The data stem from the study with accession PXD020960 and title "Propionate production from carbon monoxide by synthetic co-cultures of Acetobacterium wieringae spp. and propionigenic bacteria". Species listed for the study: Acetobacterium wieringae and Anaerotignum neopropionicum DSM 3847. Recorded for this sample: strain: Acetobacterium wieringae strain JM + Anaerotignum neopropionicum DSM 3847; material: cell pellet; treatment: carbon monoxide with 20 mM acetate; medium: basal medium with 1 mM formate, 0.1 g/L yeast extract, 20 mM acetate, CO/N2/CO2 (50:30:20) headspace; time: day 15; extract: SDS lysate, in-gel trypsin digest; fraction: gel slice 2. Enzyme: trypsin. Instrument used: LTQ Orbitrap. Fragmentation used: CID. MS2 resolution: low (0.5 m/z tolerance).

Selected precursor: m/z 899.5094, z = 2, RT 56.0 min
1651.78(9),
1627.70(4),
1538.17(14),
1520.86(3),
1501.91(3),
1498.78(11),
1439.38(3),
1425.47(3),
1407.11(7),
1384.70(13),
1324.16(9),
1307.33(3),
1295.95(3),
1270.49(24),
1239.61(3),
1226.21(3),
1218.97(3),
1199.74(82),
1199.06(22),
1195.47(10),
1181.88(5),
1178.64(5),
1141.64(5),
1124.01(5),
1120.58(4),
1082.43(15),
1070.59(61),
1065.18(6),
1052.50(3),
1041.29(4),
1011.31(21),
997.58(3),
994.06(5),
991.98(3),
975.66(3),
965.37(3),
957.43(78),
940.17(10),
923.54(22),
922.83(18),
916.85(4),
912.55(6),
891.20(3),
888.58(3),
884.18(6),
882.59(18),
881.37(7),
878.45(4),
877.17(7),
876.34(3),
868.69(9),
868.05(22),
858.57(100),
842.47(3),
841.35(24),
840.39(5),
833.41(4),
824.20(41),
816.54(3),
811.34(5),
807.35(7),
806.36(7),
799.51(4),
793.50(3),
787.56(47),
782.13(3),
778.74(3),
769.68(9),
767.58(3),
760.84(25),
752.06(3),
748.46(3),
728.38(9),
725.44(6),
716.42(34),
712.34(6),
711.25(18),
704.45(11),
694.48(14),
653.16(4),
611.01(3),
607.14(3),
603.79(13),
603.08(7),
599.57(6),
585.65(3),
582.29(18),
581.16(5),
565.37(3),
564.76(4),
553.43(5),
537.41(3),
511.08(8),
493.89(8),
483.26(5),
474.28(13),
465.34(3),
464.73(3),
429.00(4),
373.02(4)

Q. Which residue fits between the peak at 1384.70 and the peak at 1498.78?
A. The two peaks differ by 114.08; this matches asparagine (N), residue mass 114.04.

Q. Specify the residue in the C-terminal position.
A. K, that is, lysine.

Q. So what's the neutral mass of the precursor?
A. Neutral mass: 1797.004 Da; formula: (m/z − 1.00728) × 2.

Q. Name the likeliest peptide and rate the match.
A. VAENNAEIVAALETLIK
Probability: 0.90
Runners-up: none

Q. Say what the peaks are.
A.
474.28 → y4
716.42 → y6
787.56 → y7
858.57 → y8
957.43 → y9
1070.59 → y10
1199.74 → y11
1270.49 → y12
1384.70 → y13
1498.78 → y14
1627.70 → y15
728.38 → b7
841.35 → b8
940.17 → b9
1011.31 → b10
1082.43 → b11
1195.47 → b12
1651.78 → b16
840.39 → y8-H2O
511.08 → b5-NH3
581.16 → b6-H2O
582.29 → b6-NH3
711.25 → b7-NH3
1178.64 → b12-NH3
1520.86 → b15-H2O
712.34 → b7-NH3 13C
842.47 → b8 13C